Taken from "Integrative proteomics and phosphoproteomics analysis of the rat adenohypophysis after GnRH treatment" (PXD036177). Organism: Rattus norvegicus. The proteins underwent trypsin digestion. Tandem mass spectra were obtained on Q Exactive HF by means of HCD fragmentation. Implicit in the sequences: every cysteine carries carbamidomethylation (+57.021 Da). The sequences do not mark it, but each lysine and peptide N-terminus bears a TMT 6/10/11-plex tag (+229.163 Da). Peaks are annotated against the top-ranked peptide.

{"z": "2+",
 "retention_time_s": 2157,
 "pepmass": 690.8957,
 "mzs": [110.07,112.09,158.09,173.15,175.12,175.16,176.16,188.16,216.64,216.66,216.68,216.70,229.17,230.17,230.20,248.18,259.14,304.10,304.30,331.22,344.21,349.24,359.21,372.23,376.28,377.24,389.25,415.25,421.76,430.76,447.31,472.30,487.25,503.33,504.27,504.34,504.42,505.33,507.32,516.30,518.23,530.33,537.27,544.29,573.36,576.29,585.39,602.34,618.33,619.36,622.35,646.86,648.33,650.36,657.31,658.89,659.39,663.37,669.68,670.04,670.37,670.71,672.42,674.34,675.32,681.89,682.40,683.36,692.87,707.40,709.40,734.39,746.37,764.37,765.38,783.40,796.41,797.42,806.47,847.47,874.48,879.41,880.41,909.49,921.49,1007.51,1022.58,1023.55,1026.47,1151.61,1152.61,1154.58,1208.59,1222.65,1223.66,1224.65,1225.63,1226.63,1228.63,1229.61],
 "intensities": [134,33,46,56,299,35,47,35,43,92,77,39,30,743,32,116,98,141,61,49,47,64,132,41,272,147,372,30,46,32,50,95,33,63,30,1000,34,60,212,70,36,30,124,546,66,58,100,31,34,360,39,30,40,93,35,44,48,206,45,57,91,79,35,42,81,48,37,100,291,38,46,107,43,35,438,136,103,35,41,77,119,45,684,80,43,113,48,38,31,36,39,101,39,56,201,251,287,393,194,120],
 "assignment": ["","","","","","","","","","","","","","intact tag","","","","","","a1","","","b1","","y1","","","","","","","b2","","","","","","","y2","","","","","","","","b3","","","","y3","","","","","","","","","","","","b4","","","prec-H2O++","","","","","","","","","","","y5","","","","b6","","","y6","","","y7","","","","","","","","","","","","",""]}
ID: ELLSSDMK - fairly high
Mods: only the fixed ones; Calculated monoisotopic mass: 1379.7736 Da; Error: +2.4 ppm; Share of listed intensity explained: 17%; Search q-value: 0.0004; Order not shown by the fragments: none